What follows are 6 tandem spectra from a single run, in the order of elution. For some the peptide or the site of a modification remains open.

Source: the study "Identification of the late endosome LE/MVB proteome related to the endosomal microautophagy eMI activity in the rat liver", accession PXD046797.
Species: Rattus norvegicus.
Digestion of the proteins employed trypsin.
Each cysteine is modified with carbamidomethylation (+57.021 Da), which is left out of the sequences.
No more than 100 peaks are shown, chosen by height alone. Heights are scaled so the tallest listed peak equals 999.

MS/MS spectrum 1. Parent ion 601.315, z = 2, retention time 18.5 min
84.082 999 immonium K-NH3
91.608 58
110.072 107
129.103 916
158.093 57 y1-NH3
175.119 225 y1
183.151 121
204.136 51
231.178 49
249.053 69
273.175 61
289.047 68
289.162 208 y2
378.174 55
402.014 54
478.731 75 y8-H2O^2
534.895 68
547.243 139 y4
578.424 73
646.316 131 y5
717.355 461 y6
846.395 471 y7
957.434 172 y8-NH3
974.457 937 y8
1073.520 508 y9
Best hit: KVQEAVEENR [firm]

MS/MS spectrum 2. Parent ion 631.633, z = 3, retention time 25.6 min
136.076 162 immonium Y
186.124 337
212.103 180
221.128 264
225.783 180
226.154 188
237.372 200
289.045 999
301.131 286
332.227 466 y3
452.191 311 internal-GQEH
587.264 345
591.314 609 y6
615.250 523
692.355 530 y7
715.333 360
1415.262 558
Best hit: VGQEHYPNEFTSGDGKK [tentative]

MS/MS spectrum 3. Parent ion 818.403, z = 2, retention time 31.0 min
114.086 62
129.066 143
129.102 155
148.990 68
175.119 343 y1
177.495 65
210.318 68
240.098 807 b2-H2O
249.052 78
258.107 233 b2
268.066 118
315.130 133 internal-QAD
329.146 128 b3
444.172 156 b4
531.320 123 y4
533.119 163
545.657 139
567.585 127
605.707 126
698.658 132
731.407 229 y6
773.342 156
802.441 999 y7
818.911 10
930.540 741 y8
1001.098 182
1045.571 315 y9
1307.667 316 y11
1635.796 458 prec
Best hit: (ac)-SQADFDKAAEEVKR [firm]

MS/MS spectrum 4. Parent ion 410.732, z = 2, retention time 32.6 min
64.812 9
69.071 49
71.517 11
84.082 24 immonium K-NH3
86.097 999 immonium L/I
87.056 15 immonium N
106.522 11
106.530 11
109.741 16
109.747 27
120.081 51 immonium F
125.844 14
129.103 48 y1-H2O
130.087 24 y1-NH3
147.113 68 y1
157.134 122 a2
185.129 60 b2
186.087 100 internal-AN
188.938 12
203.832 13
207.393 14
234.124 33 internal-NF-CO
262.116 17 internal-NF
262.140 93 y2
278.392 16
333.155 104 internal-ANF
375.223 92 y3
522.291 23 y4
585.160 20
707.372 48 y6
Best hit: IANFLDK [firm]

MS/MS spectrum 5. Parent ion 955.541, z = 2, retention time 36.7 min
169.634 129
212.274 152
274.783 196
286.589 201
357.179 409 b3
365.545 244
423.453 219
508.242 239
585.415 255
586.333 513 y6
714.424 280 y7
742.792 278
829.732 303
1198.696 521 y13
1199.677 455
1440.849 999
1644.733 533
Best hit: EVQILETGGGLVKPGGSLR [tentative]

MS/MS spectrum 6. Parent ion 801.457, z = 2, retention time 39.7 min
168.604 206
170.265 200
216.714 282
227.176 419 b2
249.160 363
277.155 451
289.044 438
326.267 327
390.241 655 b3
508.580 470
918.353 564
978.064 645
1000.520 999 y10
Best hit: LIYLVSNLGSGVPNR [tentative]